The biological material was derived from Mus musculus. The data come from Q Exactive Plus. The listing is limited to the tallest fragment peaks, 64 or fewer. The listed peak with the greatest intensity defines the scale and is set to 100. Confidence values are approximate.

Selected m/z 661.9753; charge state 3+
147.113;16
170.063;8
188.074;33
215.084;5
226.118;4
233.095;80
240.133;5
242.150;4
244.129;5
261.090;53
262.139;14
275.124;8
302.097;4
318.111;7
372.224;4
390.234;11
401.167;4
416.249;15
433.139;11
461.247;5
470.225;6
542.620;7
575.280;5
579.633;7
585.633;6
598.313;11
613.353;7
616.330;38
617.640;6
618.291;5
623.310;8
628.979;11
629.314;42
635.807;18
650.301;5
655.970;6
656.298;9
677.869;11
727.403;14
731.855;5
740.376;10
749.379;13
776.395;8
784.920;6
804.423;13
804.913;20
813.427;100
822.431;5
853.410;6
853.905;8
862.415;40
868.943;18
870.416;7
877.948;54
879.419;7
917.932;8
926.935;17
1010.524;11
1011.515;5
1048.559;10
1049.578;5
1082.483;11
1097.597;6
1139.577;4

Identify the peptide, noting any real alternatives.
  MEGDVEKLERT(ph)PEKDK - confident

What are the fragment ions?
mz,ion
813.427,y14-98^2
233.095,a2
877.948,y15-98^2
261.090,b2
629.314,precursor-98^3
862.415,y14^2
616.330,y5
635.807,b11-98^2
926.935,y15^2
147.113,y1
727.403,y12-98^2
262.139,y2
433.139,b4
677.869,y11-98^2
1082.483,y8
390.234,y3
656.298,precursor-17^3
776.395,y12^2
853.905,y14-17^2
917.932,y15-18^2
613.353,y10-98^2
318.111,b3
870.416,b15-98^2
655.970,precursor-18^3
1097.597,y9-98
470.225,internal PEKD
784.920,y13-98^2
244.129,y2-18
618.291,y15^3
575.280,y14^3
372.224,y3-18
302.097,internal EGD
401.167,internal EGDV